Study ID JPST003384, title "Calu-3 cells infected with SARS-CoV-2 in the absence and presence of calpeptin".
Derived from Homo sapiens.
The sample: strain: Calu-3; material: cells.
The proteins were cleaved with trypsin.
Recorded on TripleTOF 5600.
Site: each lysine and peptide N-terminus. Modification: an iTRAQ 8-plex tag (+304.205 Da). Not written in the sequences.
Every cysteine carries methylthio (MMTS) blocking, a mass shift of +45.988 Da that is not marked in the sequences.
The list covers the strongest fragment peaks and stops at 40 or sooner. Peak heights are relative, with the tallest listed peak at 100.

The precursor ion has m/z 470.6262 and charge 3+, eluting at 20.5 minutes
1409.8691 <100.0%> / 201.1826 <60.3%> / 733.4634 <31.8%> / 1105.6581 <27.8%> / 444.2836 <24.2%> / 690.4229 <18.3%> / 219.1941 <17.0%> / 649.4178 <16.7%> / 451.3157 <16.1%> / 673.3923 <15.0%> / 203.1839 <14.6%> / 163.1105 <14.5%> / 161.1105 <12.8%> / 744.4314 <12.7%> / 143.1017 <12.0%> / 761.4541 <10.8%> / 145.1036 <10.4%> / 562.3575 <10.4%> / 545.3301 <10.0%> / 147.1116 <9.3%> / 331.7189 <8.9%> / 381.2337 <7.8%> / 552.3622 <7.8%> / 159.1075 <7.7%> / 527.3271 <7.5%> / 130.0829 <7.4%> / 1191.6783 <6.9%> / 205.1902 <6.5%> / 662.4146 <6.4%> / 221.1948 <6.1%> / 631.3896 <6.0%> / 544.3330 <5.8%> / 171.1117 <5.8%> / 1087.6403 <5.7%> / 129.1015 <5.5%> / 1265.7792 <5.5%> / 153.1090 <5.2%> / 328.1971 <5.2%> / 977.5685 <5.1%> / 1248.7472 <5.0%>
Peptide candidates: {"RTQAPTK": 0.99}
Modifications: only the fixed ones
Formula: C47[13C]14H108N18[15N]2O17
Precursor mass error: -3.1 ppm
Matched intensity: 46%
Cleavages seen: 5 of 6
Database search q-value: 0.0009
Source protein: Large ribosomal subunit protein eL29 (RPL29, P47914)
Location: 150-156
Organism: Homo sapiens
Observed mass: 1408.857 Da
Fragment assignments:
prec 1409.8691
a4 733.4634
b3 690.4229
y3 649.4178
y1 451.3157
b3-NH3 673.3923
b4-NH3 744.4314
b4 761.4541
b2 562.3575
b2-NH3 545.3301
b4^2 381.2337
y2 552.3622
a3 662.4146